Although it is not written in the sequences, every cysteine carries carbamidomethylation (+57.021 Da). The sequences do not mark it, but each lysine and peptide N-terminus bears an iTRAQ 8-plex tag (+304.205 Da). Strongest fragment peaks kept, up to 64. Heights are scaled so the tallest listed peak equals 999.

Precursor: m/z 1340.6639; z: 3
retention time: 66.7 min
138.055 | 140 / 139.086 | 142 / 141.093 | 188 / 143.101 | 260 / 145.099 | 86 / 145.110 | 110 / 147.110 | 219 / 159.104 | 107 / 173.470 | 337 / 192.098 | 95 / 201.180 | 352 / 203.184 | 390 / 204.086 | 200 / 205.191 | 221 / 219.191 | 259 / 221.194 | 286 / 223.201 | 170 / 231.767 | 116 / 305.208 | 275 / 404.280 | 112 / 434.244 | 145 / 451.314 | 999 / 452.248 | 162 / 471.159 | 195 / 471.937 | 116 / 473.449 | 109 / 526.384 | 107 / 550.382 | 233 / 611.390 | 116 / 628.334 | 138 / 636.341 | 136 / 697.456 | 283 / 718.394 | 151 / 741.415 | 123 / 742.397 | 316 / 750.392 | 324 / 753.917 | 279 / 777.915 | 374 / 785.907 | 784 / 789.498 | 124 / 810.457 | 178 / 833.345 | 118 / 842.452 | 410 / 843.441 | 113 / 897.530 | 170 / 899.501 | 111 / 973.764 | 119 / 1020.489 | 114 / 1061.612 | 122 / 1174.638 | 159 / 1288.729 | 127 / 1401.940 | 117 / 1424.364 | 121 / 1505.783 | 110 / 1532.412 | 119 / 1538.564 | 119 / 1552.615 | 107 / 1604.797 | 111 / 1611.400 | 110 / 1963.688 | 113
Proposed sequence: M[Oxidation]KEEEVEALMAGQEDSNGCINYEAFVK
Probability correct: 90%
Formula: C151[13C]21H275N42[15N]3O58S3; Theoretical neutral mass: 4018.9730 Da; Bonds covered: 10 of 26; Measured neutral mass: 4018.970 Da
Ions assigned:
y1: 451.314
b1: 452.248
y2: 550.382
b5(2+): 636.341
y3: 697.456
b7(2+): 750.392
b8(2+): 785.907
b9(2+): 842.452
y5: 897.530
y7: 1174.638

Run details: Sample source (organism): Sus scrofa domesticus. Sample conditions: run type: fraction series; strain: Duroc x Landrace x Large White crossbred; material: longissimus dorsi skeletal muscle; multiplexed diets: control (1.31% lysine), lysine deficiency (0.83% lysine), lysine rescue, pooled reference; fraction: 10. Peptides were generated by digestion with trypsin. The spectra come from Orbitrap Fusion, and fragmentation was by HCD.